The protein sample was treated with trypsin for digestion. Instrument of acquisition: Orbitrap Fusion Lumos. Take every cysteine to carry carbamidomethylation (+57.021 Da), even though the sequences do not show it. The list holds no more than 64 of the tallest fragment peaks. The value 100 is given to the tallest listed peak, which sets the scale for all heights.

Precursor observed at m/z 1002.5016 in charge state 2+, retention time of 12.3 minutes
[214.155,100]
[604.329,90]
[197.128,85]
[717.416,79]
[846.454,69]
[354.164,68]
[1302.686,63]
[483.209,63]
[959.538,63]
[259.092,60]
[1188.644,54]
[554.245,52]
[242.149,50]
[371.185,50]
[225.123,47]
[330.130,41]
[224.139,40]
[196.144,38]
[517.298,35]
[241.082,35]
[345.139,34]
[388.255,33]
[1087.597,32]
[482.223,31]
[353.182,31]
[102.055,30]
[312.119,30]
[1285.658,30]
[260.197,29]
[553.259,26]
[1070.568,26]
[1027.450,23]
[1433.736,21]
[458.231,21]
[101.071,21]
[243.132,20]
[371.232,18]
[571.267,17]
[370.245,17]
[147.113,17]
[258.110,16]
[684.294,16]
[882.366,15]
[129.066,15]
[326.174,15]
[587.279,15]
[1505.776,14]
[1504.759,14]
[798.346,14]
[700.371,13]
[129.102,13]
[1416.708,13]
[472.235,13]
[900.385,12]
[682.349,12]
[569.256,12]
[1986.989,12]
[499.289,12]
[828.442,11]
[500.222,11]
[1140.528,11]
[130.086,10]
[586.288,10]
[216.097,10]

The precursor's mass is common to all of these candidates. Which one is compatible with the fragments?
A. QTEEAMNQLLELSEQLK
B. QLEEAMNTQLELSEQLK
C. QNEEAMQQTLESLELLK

It is B, QLEEAMNTQLELSEQLK. b and y ion matches: 8 for A, 15 for B and 2 for C.

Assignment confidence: firm, 99%
Peak identities:
* 214.16 = a2
* 604.33 = y5
* 717.42 = y6
* 846.45 = y7
* 354.16 = b3-NH3
* 1302.69 = y11
* 483.21 = b4-NH3
* 959.54 = y8
* 259.09 = int(EE)
* 1188.64 = y10
* 554.25 = b5-NH3
* 242.15 = b2
* 225.12 = b2-NH3
* 330.13 = int(EEA)
* 224.14 = b2-H2O
* 517.30 = y4
* 241.08 = int(EE-H2O)
* 345.14 = int(SEQ)
* 388.26 = y3
* 1087.60 = y9
* 482.22 = b4-H2O
* 353.18 = b3-H2O
* 102.06 = imm(E)
* 312.12 = int(EEA-H2O)
* 1285.66 = y11-NH3
* 260.20 = y2
* 553.26 = b5-H2O
* 1070.57 = y9-NH3
* 1027.45 = b9-H2O
* 1433.74 = y12
* 101.07 = a1
* 243.13 = int(LE)
* 371.23 = y3-NH3
* 571.27 = b5
* 370.25 = y3-H2O
* 147.11 = y1
* 258.11 = int(EQ)
* 684.29 = b6-H2O
* 1504.76 = y13
* 798.35 = b7-H2O
* 129.10 = y1-H2O
* 1416.71 = y12-NH3
* 499.29 = y4-H2O
* 828.44 = y7-H2O
* 1140.53 = b10-H2O
* 130.09 = y1-NH3
* 216.10 = int(NT)